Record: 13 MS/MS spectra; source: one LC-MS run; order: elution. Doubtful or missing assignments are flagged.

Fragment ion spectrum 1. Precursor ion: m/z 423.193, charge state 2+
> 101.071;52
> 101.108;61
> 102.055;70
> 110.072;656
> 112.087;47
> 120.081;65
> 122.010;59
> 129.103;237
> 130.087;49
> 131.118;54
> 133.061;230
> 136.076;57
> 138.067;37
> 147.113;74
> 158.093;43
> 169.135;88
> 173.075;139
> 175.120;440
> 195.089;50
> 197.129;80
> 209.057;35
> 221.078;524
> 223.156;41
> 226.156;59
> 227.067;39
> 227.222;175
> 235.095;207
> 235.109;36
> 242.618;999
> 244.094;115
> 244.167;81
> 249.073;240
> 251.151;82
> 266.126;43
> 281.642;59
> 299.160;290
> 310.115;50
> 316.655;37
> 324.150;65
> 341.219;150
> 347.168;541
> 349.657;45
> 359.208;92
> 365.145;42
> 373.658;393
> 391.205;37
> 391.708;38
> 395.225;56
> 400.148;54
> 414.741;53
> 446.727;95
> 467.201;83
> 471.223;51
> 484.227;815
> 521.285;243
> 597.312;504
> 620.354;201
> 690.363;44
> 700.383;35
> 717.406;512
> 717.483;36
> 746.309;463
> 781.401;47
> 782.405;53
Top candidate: VC[+45.9877]LHGDR
Confidence in the match: high
Protein: ATP-dependent RNA helicase (ddx1, F1R2L8)
Precursor neutral mass: 844.371 Da
Peaks accounted for:
- Imm-H, 110.072
- Imm-R-NH3, 112.087
- y1-NH3, 158.093
- y1, 175.120
- int. HG, 195.089
- a2, 221.078
- int. LH-CO, 223.156
- y4(2+), 242.618
- b2, 249.073
- int. LH, 251.151
- y5(2+), 299.160
- int. HGD, 310.115
- y3, 347.168
- y6-NH3(2+), 365.145
- y6(2+), 373.658
- int. C[+45.9877]LH, 400.148
- y4-NH3, 467.201
- y4, 484.227
- y5, 597.312
- y6, 746.309

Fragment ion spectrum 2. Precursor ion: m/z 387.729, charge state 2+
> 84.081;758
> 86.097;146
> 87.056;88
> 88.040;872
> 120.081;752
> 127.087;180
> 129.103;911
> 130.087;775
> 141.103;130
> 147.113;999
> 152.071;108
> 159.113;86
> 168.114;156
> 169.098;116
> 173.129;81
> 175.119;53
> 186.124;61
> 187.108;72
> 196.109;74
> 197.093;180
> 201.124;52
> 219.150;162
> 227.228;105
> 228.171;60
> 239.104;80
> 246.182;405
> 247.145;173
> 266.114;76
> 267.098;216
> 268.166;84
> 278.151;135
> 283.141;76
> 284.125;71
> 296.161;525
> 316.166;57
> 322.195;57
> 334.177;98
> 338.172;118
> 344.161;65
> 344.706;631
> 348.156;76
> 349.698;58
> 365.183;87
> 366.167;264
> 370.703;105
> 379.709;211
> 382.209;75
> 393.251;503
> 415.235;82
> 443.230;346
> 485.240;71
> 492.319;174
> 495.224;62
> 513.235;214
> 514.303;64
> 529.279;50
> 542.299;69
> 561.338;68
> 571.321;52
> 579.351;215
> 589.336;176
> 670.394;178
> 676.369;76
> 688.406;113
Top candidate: NVS(-18.01)VFVK
Confidence in the match: low
Precursor neutral mass: 773.443 Da
Peaks accounted for:
- Imm-K-NH3, 84.081
- a1, 87.056
- Imm-F, 120.081
- y1-H2O, 129.103
- y1-NH3, 130.087
- y1, 147.113
- a2, 186.124
- b2-H2O, 196.109
- b2-NH3, 197.093
- y2-H2O, 228.171
- y2, 246.182
- b3-NH3, 266.114
- int. VS(-18.01)V, 268.166
- b3, 283.141
- int. S(-18.01)VF, 316.166
- y6-NH3(2+), 322.195
- b4-NH3, 365.183
- b4, 382.209
- y3, 393.251
- int. VS(-18.01)VF, 415.235
- y4, 492.319
- b5, 529.279
- y5, 561.338

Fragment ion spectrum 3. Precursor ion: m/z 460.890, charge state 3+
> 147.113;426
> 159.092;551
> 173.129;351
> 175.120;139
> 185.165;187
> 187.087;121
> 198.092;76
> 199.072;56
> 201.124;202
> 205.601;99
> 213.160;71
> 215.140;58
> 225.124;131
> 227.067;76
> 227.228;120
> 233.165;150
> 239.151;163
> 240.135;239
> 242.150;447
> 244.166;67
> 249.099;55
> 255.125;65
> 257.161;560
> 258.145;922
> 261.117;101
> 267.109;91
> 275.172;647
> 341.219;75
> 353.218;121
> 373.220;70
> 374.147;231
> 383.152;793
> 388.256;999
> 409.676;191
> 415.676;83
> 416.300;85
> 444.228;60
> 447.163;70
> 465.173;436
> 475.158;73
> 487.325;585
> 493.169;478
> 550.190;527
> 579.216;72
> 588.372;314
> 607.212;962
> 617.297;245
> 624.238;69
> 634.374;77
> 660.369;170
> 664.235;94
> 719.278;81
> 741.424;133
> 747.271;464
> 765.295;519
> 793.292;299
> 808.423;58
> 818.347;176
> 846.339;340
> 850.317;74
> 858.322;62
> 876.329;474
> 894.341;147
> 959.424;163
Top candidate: E(-18.01)DEHGGWTVIQK
Confidence in the match: very low
Runners-up: EDE(-18.01)HGGWTVIQK (very low); ED(-18.01)EHGGWTVIQK (very low)
Protein: Microfibril-associated glycoprotein 4-like (LOC100334800, A0A2R8PYX8)
Precursor neutral mass: 1379.648 Da
Peaks accounted for, taking the likeliest candidate:
- y1, 147.113
- Imm-W, 159.092
- int. TV-CO, 173.129
- int. VI-CO, 185.165
- a2, 199.072
- int. TV, 201.124
- int. VI, 213.160
- b2, 227.067
- int. IQ, 242.150
- y4(2+), 244.166
- int. EH-H2O, 249.099
- y2-H2O, 257.161
- y2-NH3, 258.145
- int. EH, 267.109
- y2, 275.172
- int. VIQ, 341.219
- y3, 388.256
- int. GWTV, 444.228
- a4, 465.173
- b4-H2O, 475.158
- y4, 487.325
- b4, 493.169
- b5, 550.190
- a6, 579.216
- y5, 588.372
- b6, 607.212
- a7, 765.295
- b7, 793.292
- b8-H2O, 876.329
- b8, 894.341

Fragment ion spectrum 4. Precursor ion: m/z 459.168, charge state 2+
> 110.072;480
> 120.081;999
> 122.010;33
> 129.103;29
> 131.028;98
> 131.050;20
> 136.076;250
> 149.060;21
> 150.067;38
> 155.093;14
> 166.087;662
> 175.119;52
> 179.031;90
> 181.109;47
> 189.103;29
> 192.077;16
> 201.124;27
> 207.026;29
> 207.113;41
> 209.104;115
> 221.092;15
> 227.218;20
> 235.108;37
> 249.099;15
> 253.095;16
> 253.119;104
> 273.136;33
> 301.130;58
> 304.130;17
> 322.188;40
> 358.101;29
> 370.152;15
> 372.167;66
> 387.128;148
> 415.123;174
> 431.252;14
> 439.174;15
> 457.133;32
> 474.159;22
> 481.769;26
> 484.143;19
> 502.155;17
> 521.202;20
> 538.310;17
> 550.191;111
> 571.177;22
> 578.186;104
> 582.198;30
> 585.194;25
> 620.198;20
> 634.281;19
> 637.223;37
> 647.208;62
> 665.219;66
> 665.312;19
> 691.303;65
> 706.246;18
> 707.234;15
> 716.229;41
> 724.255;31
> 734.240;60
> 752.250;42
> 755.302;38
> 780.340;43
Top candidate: GC[+45.9877]AHYSSF
Confidence in the match: moderate
Precursor neutral mass: 916.321 Da
Peaks accounted for:
- Imm-H, 110.072
- Imm-F, 120.081
- Imm-Y, 136.076
- y1, 166.087
- a2, 179.031
- int. AH-CO, 181.109
- b2, 207.026
- int. AH, 209.104
- y2-H2O, 235.108
- y2, 253.119
- int. HY-CO, 273.136
- int. HY, 301.130
- int. C[+45.9877]AH, 358.101
- int. AHY, 372.167
- a4, 387.128
- b4, 415.123
- a5, 550.191
- b5, 578.186
- a6, 637.223
- b6-H2O, 647.208
- b6, 665.219
- a7, 724.255
- b7-H2O, 734.240
- b7, 752.250

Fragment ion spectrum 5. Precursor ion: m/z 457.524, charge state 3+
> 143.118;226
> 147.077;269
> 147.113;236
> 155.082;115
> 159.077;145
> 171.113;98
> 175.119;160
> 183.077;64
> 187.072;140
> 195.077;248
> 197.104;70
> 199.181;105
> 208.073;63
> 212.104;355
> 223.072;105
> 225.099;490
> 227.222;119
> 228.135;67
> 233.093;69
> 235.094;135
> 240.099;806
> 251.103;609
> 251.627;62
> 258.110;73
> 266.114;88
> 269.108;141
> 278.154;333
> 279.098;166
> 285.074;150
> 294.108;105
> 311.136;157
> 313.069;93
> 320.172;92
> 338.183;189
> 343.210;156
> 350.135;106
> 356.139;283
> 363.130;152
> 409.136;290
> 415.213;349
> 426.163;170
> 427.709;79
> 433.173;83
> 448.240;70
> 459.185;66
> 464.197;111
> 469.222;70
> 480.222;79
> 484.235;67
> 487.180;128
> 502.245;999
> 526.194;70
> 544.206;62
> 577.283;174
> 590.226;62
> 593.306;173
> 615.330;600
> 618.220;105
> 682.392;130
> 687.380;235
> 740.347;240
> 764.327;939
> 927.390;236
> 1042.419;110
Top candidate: EQADYC[+45.9877]ISHMK
Confidence in the match: high
Protein: Spectrin alpha chain, non-erythrocytic 1 (sptan1, A0A8M9PQF2)
Precursor neutral mass: 1369.550 Da
Peaks accounted for:
- y1, 147.113
- int. AD-CO, 159.077
- int. AD, 187.072
- int. SH-CO, 197.104
- int. SH, 225.099
- b2-H2O, 240.099
- int. DY-CO, 251.103
- y4(2+), 251.627
- b2, 258.110
- int. HM, 269.108
- y2, 278.154
- int. DY, 279.098
- int. YC[+45.9877]-CO, 285.074
- b3-H2O, 311.136
- int. YC[+45.9877], 313.069
- int. ISH-H2O, 320.172
- int. ISH, 338.183
- int. ADY, 350.135
- int. SHM, 356.139
- y3, 415.213
- b4-H2O, 426.163
- y7(2+), 464.197
- int. ISHM, 469.222
- y4-H2O, 484.235
- int. C[+45.9877]ISH, 487.180
- y4, 502.245
- y5, 615.330
- y6, 764.327
- y7, 927.390
- y8, 1042.419

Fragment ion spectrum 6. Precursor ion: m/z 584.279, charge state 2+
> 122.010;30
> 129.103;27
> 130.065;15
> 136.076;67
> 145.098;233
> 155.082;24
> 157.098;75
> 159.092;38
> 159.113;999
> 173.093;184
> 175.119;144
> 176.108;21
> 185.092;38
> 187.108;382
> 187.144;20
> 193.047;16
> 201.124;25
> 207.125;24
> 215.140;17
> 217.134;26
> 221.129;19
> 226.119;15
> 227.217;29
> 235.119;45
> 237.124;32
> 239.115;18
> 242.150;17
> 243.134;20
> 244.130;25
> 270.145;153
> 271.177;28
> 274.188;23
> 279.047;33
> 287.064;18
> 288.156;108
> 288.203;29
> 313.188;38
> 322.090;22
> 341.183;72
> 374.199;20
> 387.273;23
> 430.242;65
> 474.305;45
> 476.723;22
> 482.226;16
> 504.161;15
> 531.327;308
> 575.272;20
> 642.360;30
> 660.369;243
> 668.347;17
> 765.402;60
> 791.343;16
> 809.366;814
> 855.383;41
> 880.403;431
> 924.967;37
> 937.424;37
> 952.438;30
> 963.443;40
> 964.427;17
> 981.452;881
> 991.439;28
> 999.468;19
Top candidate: SVTAC[+45.9877]EGSVLR
Confidence in the match: high
Precursor neutral mass: 1166.543 Da
Peaks accounted for:
- int. TA-CO, 145.098
- int. TA-H2O, 155.082
- a2, 159.113
- int. TA, 173.093
- y1, 175.119
- b2, 187.108
- int. VT, 201.124
- int. GSV-H2O, 226.119
- int. GSV, 244.130
- b3-H2O, 270.145
- y2-NH3, 271.177
- int. C[+45.9877]E, 279.047
- b3, 288.156
- y2, 288.203
- int. TAC[+45.9877], 322.090
- b4-H2O, 341.183
- y3, 387.273
- y4, 474.305
- y9-H2O(2+), 482.226
- y5, 531.327
- parent-H2O(2+), 575.272
- y6-H2O, 642.360
- y6, 660.369
- y7, 809.366
- y8, 880.403
- y9-H2O, 963.443
- y9-NH3, 964.427
- y9, 981.452

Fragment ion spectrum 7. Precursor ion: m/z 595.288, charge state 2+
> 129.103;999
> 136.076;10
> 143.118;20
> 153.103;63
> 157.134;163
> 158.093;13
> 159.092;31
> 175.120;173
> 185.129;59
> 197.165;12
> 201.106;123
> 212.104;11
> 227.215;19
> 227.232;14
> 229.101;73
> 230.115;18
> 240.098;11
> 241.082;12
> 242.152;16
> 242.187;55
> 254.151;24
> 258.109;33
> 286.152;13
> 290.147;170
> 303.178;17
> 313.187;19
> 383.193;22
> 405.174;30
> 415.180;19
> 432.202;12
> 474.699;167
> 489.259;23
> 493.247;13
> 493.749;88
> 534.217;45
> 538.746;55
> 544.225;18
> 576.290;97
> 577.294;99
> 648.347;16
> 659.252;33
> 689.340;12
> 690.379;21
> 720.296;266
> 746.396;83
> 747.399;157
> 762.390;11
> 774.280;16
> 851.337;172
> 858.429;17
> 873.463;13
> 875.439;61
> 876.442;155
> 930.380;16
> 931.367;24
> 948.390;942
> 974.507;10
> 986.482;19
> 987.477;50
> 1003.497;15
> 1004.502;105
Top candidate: IKPMWEDDR
Confidence in the match: very high
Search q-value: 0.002
Protein: Eukaryotic translation initiation factor 4E family member 1c isoform X1 (eif4e1c, A0AC58H109)
Precursor neutral mass: 1188.561 Da
Peaks accounted for:
- y1-NH3, 158.093
- Imm-W, 159.092
- y1, 175.120
- int. PM-CO, 201.106
- int. PM, 229.101
- b2, 242.187
- y2, 290.147
- y3, 405.174
- int. PMW, 415.180
- y7(2+), 474.699
- y4, 534.217
- y8(2+), 538.746
- int. PMWE, 544.225
- int. PMWED, 659.252
- y5, 720.296
- int. PMWEDD, 774.280
- y6, 851.337
- y7-H2O, 930.380
- y7-NH3, 931.367
- y7, 948.390

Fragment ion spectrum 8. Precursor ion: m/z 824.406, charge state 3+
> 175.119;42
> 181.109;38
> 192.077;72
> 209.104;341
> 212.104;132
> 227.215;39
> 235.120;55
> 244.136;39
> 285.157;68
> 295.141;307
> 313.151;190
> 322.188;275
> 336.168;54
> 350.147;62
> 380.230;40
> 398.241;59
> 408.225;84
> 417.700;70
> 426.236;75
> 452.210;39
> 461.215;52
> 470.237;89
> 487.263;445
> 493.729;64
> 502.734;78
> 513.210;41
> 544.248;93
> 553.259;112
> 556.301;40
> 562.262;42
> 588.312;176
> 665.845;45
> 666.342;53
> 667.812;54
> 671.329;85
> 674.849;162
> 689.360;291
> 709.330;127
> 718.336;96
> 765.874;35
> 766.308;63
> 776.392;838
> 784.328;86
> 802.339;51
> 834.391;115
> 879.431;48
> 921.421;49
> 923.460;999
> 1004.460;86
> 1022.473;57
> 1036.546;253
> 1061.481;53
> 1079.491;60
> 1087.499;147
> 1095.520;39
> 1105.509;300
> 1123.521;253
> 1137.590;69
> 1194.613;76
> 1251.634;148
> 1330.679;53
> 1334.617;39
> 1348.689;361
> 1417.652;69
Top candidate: AHLPHDYSTTPGGTLFSTTPGGTR
Confidence in the match: very high
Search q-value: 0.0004
Protein: Eukaryotic translation initiation factor 4E-binding protein 1 (eif4ebp1, Q6PFS8)
Precursor neutral mass: 2470.196 Da
Peaks accounted for:
- y1, 175.119
- a2, 181.109
- b2, 209.104
- int. PGG, 212.104
- int. PH, 235.120
- y5(2+), 244.136
- int. TPGG, 313.151
- b3, 322.188
- b6(2+), 336.168
- int. PHD, 350.147
- b7(2+), 417.700
- int. PGGTL, 426.236
- b8-H2O(2+), 452.210
- b8(2+), 461.215
- y5-NH3, 470.237
- y5, 487.263
- b9-H2O(2+), 502.734
- int. PHDY, 513.210
- b10-H2O(2+), 553.259
- b5, 556.301
- b10(2+), 562.262
- y6, 588.312
- y14-H2O(2+), 665.845
- y14-H2O(2+) 13C, 666.342
- b13(2+), 667.812
- b6, 671.329
- y14(2+), 674.849
- y7, 689.360
- b14-H2O(2+), 709.330
- b14(2+), 718.336
- b15-H2O(2+), 765.874
- y8, 776.392
- b7, 834.391
- b8, 921.421
- y9, 923.460
- b9-H2O, 1004.460
- b9, 1022.473
- y10, 1036.546
- a10, 1095.520
- b10-H2O, 1105.509
- b10, 1123.521
- y11, 1137.590
- y12, 1194.613
- y13, 1251.634
- y14-H2O, 1330.679
- b13, 1334.617
- y14, 1348.689
- b14-H2O, 1417.652

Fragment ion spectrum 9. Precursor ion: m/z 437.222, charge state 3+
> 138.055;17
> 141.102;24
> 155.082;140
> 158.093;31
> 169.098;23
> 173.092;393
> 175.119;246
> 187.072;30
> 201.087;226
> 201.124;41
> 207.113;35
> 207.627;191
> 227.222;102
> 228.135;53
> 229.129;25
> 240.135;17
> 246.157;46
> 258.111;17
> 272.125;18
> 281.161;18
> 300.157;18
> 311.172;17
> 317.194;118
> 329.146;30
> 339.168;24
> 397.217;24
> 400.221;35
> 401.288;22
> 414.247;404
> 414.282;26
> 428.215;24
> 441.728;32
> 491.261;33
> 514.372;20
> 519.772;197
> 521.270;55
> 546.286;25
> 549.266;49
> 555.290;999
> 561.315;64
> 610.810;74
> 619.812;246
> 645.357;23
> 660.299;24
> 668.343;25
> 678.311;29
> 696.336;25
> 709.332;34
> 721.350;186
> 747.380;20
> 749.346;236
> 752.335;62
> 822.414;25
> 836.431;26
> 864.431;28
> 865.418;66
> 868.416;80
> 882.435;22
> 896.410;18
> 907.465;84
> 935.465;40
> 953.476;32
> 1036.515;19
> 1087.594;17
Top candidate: AEAGVLGEFPAAR + a sodium ion in place of a proton (+21.982 Da) (site open)
Confidence in the match: high
Precursor neutral mass: 1308.644 Da
Peaks accounted for:
- int. PA-CO, 141.102
- y1-NH3, 158.093
- int. PA, 169.098
- a2, 173.092
- y1, 175.119
- b2, 201.087
- y4(2+), 207.627
- int. AGV, 228.135
- y2-NH3, 229.129
- int. PAA, 240.135
- y2, 246.157
- int. EAG, 258.111
- b3, 272.125
- y5(2+), 281.161
- y3, 317.194
- b4, 329.146
- y4-NH3, 397.217
- a5, 400.221
- y4, 414.247
- b5, 428.215
- y8(2+), 441.728
- y9(2+), 491.261
- y10(2+), 519.772
- y11-H2O(2+), 546.286
- y11(2+), 555.290
- y5, 561.315
- y12-H2O(2+), 610.810
- y12(2+), 619.812
- a8, 721.350
- b8, 749.346
- y7-NH3, 752.335
- y8-H2O, 864.431
- y8-NH3, 865.418
- a9, 868.416
- b9, 896.410

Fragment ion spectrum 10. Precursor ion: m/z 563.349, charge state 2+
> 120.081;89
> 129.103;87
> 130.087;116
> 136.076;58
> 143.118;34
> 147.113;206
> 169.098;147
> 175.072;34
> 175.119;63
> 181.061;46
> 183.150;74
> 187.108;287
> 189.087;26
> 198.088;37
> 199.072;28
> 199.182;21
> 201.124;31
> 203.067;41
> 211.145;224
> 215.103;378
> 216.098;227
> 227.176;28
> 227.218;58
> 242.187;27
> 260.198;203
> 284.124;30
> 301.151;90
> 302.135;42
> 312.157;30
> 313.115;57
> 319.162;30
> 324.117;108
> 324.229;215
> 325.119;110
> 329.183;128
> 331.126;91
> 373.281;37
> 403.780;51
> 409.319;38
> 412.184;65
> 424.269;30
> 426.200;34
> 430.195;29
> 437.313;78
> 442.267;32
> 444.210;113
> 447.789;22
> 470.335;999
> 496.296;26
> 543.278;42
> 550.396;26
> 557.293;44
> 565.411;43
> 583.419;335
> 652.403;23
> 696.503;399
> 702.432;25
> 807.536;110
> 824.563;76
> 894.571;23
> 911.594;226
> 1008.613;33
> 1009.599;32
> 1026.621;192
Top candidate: VDSQLLPLIK
Confidence in the match: very high
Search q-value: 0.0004
Protein: Large ribosomal subunit protein eL6 (rpl6, Q567N5)
Precursor neutral mass: 1124.683 Da
Peaks accounted for:
- y1-H2O, 129.103
- y1-NH3, 130.087
- y1, 147.113
- int. DS-CO, 175.072
- int. LP-CO, 183.150
- a2, 187.108
- int. SQ-H2O, 198.088
- int. LL-CO, 199.182
- int. DS, 203.067
- int. LP, 211.145
- b2, 215.103
- int. SQ, 216.098
- int. LL, 227.176
- y2-H2O, 242.187
- y2, 260.198
- b3-H2O, 284.124
- b3, 302.135
- int. DSQ-H2O, 313.115
- int. LLP, 324.229
- int. SQL, 329.183
- int. DSQ, 331.126
- y3, 373.281
- b4-H2O, 412.184
- b4, 430.195
- int. LLPL, 437.313
- int. SQLL, 442.267
- int. DSQL, 444.210
- y8-NH3(2+), 447.789
- y4, 470.335
- b5, 543.278
- y5, 583.419
- y6, 696.503
- y7-NH3, 807.536
- y7, 824.563
- y8-NH3, 894.571
- y8, 911.594
- y9-H2O, 1008.613
- y9-NH3, 1009.599
- y9, 1026.621

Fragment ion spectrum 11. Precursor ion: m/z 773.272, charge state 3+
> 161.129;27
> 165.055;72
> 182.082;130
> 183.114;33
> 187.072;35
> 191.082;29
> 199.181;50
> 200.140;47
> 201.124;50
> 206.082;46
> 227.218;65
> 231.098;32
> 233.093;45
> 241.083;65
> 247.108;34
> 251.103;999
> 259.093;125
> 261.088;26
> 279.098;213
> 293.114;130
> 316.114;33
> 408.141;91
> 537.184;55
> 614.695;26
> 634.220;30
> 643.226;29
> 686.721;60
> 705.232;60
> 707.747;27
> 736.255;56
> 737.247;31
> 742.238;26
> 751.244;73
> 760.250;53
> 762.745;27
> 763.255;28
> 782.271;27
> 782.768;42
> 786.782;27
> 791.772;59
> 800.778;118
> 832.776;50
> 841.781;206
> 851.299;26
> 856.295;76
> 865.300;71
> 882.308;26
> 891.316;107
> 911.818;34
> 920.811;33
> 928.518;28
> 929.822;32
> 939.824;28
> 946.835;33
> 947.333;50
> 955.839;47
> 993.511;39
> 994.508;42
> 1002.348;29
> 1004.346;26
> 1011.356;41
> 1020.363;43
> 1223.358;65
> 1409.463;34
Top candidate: DYEEVGTDSVGEEDEEGEEY with a calcium ion in place of two protons (+37.947 Da); the site is not settled
Confidence in the match: low
Precursor neutral mass: 2316.794 Da
Peaks accounted for:
- y1, 182.082
- a2, 251.103
- b2-H2O, 261.088
- b2, 279.098
- y2-H2O, 293.114
- int. GEE, 316.114
- b3, 408.141
- b4, 537.184
- y10, 1223.358
- y12, 1409.463

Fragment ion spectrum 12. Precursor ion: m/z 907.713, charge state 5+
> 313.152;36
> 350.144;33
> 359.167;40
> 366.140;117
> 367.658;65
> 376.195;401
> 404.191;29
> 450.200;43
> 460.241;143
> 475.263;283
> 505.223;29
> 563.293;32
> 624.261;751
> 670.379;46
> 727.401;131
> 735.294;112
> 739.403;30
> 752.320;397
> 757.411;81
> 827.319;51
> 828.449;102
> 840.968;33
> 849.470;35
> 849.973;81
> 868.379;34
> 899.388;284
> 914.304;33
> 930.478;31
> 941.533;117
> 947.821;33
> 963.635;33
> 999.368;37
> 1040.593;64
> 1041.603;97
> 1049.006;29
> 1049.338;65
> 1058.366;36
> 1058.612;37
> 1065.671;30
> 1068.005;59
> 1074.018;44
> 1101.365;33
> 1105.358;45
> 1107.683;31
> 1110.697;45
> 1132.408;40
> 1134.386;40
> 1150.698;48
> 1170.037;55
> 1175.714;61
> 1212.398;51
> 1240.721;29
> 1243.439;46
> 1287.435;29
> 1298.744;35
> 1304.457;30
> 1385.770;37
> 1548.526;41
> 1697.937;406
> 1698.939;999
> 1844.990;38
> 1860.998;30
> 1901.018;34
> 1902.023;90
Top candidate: GC[+45.9877]VPQSHLC[+45.9877]DGDEDC[+45.9877]KDGSDEEDC[+45.9877]GHQC[+45.9877]QEGQFQC[+45.9877]VSGGR at M+1
Confidence in the match: high
Protein: Uncharacterized protein si:dkey-88l16.3 isoform X1 (si:dkey-88l16.3, A0AC58GLH5)
Precursor neutral mass: 4533.529 Da (M+1 peak)
Peaks accounted for:
- int. PQS, 313.152
- y4-NH3, 359.167
- y7-H2O(2+), 367.658
- y4, 376.195
- int. QFQ, 404.191
- y8(2+), 450.200
- y5, 475.263
- y9-H2O(2+), 505.223
- int. PQSHL, 563.293
- y6, 624.261
- y7-NH3, 735.294
- y7, 752.320
- b8, 868.379
- y8, 899.388
- b9-H2O, 999.368
- b29(3+), 1107.683
- b10, 1132.408
- b30(3+), 1150.698
- b32(3+), 1212.398
- b12-NH3, 1287.435
- b12, 1304.457
- b14, 1548.526

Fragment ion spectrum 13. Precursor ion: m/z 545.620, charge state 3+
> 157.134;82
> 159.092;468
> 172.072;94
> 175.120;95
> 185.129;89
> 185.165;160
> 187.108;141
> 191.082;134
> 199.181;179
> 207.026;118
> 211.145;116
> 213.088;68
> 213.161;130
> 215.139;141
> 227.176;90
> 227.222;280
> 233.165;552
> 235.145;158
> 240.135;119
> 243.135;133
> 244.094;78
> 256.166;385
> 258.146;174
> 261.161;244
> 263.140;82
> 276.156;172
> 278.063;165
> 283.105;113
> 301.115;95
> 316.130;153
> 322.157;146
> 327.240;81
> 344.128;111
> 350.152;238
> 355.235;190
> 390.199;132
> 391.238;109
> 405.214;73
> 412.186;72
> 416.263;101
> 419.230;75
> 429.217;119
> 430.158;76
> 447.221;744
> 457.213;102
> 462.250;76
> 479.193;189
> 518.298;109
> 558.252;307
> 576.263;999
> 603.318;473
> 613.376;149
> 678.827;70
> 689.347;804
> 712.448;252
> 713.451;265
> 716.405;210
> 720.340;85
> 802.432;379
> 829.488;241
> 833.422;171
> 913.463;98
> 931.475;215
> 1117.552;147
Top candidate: AAIVYWELLEGNEK
Confidence in the match: very high
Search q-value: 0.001
Protein: Caprin-2 (caprin2, Q5RJ80)
Precursor neutral mass: 1633.838 Da
Peaks accounted for:
- int. AI-CO, 157.134
- Imm-W, 159.092
- int. GN, 172.072
- int. AI, 185.129
- int. IV-CO, 185.165
- int. LL-CO, 199.181
- int. IV, 213.161
- int. EL-CO, 215.139
- int. LL, 227.176
- int. VY-CO, 235.145
- int. EL, 243.135
- int. NE, 244.094
- b3, 256.166
- y2-H2O, 258.146
- int. VY, 263.140
- y2, 276.156
- int. EGN-H2O, 283.105
- int. EGN, 301.115
- int. WE, 316.130
- int. YW-CO, 322.157
- a4, 327.240
- int. YW, 350.152
- b4, 355.235
- y3, 390.199
- int. WEL, 429.217
- int. EGNE, 430.158
- y4, 447.221
- int. YWE, 479.193
- b5, 518.298
- y5-H2O, 558.252
- y5, 576.263
- y6, 689.347
- y7, 802.432
- b7, 833.422
- y8-H2O, 913.463
- y8, 931.475
- y9, 1117.552

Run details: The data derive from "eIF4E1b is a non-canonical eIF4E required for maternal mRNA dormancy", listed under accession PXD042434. The biological material was derived from Danio rerio. Digestion was done with trypsin. Acquired with HCD fragmentation.